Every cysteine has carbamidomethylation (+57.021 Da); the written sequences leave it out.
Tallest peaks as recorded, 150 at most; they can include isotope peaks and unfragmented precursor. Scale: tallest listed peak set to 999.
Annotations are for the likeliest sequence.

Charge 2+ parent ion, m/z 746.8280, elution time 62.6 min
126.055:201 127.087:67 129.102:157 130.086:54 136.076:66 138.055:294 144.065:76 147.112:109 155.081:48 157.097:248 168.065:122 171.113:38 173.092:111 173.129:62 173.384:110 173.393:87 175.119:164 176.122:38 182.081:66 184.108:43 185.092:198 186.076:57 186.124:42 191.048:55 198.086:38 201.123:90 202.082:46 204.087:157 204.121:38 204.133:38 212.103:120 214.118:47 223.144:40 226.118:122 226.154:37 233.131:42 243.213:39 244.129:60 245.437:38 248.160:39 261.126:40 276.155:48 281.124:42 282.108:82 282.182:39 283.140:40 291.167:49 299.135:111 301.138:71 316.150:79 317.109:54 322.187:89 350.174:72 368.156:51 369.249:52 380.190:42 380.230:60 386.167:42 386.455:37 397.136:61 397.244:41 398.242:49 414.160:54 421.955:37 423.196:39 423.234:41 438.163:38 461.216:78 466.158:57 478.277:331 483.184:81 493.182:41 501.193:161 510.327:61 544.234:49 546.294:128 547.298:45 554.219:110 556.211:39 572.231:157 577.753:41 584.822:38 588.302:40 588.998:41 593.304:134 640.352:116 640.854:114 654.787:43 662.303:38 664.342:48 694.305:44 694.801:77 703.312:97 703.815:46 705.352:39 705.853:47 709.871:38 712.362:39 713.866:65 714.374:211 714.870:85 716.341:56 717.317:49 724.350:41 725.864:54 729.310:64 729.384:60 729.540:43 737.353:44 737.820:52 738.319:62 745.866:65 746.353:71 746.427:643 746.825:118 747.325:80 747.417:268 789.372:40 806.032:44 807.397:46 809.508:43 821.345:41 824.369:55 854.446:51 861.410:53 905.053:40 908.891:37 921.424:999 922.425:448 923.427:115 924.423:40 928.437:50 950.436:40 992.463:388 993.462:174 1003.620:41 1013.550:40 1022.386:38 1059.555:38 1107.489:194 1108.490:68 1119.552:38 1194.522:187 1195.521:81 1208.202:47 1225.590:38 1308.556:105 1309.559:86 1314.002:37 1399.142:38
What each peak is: 175.119: y(1) +R, 322.187: y(2) +F, 478.277: y(4) +GV, 593.304: y(5) +N[Deamidated], 664.342: y(6) +A, 824.369: y(7) +C, 921.424: y(8) +P, 461.216: y(8) 2+, 992.463: y(9) +A, 1107.489: y(10) +D, 1194.522: y(11) +S, 1308.556: y(12) +N, 654.787: y(12) 2+, 703.312: y(13) 2+ +P, 185.092: b(2) +SP, 299.135: b(3) +N, 386.167: b(4) +S, 501.193: b(5) +D, 572.231: b(6) +A, 694.305: y(13)-H2O 2+, 694.801: y(13)-NH3 2+, 281.124: b(3)-H2O, 282.108: b(3)-NH3, 368.156: b(4)-H2O, 483.184: b(5)-H2O, 554.219: b(6)-H2O, 157.097: a(2), 544.234: a(6), 737.820: p-H2O 2+, 738.319: p-NH3 2+, 746.825: p 2+, 184.108: internal PN-CO, 202.082: internal NS, 212.103: internal PN, 317.109: internal NSD, 414.160: internal PNSD, 176.122: y(1) isotope, 703.815: y(13) 2+ isotope, 747.325: p 2+ isotope, 922.425: y(8) isotope, 923.427: y(8) 2nd isotope, 924.423: y(8) 3rd isotope, 993.462: y(9) isotope, 1108.490: y(10) isotope, 1195.521: y(11) isotope, 1309.559: y(12) isotope
Rank 1: SPNSDAPCAN[Deamidated]GVFR [99%]
Modifications: deamidation on N10
Chemical formula: C61H93N19O23S
Monoisotopic mass: 1491.6412 Da
Error: +0.1 ppm
Intensity explained: 46%
Bonds covered: 12 of 13
Precursor neutral mass: 1491.641 Da
Residues whose order the peaks leave open: G11-V12

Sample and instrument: Label-free metaproteomics of stool microbes from healthy volunteers and ulcerative colitis patients, run in parallel with 16S rRNA sequencing, to find proteins differing between the groups. A subset of samples was also enriched with a biotinylated fluorophosphonate probe to profile active serine hydrolases. Recorded for this sample: organism: human gut microbiota; material: fecal microbes (stool). Proteolysis: trypsin. Instrument: Orbitrap Fusion (fragmentation by HCD).